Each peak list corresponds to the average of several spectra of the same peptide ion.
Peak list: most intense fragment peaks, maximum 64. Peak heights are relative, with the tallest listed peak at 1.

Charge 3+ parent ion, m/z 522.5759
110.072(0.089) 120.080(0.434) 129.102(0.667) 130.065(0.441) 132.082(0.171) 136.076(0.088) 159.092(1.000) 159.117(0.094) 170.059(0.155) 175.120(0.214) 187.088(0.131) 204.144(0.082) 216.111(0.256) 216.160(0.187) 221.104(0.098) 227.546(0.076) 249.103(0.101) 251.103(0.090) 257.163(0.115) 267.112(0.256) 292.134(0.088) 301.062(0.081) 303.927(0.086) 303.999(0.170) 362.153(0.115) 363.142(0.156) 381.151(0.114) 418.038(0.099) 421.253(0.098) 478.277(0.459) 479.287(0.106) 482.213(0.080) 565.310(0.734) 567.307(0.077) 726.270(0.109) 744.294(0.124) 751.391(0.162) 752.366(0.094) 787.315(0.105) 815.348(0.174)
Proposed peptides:
  EHNFTDAWSGFVR - 99%
Matched intensity: 57%
Cleavages seen: 8 of 12
Protein: Vitamin B12 transporter BtuB (btuB, P06129)
Residues whose order the peaks leave open: E1-H2, F4-D6, F11-V12
Labelled peaks: Imm-H 110.07; Imm-F 120.08; Imm-W 159.09; y1 175.12; b2-H2O 249.10; y2-NH3 257.16; b2 267.11; SGF internal 292.13; b3-H2O 363.14; b3 381.15; y3 421.25; y4 478.28; y4 isotope 479.29; y5 565.31; b6-H2O 726.27; b6 744.29; y6 751.39; b7 815.35

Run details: This sample is of Escherichia coli origin. Method used for fragmentation: HCD.